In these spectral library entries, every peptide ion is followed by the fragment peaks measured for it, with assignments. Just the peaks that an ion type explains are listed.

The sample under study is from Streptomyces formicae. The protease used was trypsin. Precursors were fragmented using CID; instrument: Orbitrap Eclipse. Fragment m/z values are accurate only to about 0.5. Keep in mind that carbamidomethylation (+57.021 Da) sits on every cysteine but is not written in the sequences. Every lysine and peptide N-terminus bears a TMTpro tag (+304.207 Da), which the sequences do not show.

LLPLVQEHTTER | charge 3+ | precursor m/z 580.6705
322.1 166 y5^2+
405.2 148 y3
420.8 190 b5^2+
441.6 173 y11^3+ or y7-18^2+
500.2 194 y8^2+
506.2 423 y4
531.4 912 b2
532.4 168 b2 iso1
574.8 694 precursor-18^3+
605.3 165 y10^2+
617.9 208 b8^2+
643.3 489 y5
668.4 140 b9^2+
741.6 999 b4
742.5 213 b4 iso1
772.4 495 y6
774.4 158 b11-18^2+
783.4 237 b11^2+
840.6 439 b5
900.4 569 y7
901.4 166 y7 iso1
999.5 157 y8
1097.7 135 b7
Estimated probability: 0.99

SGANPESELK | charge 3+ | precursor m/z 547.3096
430.8 291 b6^2+
451.3 992 y1
452.3 173 y1 iso1
465.2 61 b7-18^2+
474.2 95 b7^2+
503.8 122 y6^2+
529.8 857 b8-18^2+
538.7 188 b8^2+
541.4 76 precursor-18^3+
564.4 355 y2
595.3 999 b9^2+
634.4 197 b4
635.3 63 b4 iso1
693.3 48 y3
780.5 75 y4
860.5 65 b6
Estimated probability: 0.99

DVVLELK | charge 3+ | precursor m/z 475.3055
282.7 92 y2^2+
347.2 92 y3^2+
366.2 246 b4^2+
404.3 93 y4^2+
430.7 768 b5^2+
451.3 999 y1
452.2 142 y1 iso1
487.2 255 b6^2+
564.4 261 y2
565.4 42 y2 iso1
618.3 207 b3
619.4 41 b3 iso1
693.5 63 y3
731.4 166 b4
732.4 44 b4 iso1
860.5 324 b5
861.5 110 b5 iso1
Estimated probability: 0.99

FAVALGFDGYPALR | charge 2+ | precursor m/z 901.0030
424.2 64 a1
452.3 157 b1
456.2 69 y4
523.3 197 b2
622.4 312 b3
676.4 999 y6
677.2 56 y6 iso1
693.5 307 b4
791.4 82 y7
806.5 277 b5
892.0 134 precursor-18^2+
938.4 59 y8
995.4 314 y9
1010.6 82 b7
1108.5 183 y10
1125.7 751 b8
1126.5 73 b8 iso1
1179.6 431 y11
1180.6 115 y11 iso1
1278.6 169 y12
1317.6 67 a10
1345.6 324 b10
1349.7 331 y13
1350.7 68 y13 iso1
1496.8 66 b12-17
1626.7 73 b13
Estimated probability: 0.99

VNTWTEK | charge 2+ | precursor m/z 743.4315
404.3 342 b1
451.3 496 y1
580.3 344 y2
681.4 445 y3
734.4 999 precursor-18^2+
805.4 358 b4
906.5 238 b5
968.5 243 y5
1035.4 383 b6
1036.4 217 b6 iso1
1082.5 689 y6
Estimated probability: 0.99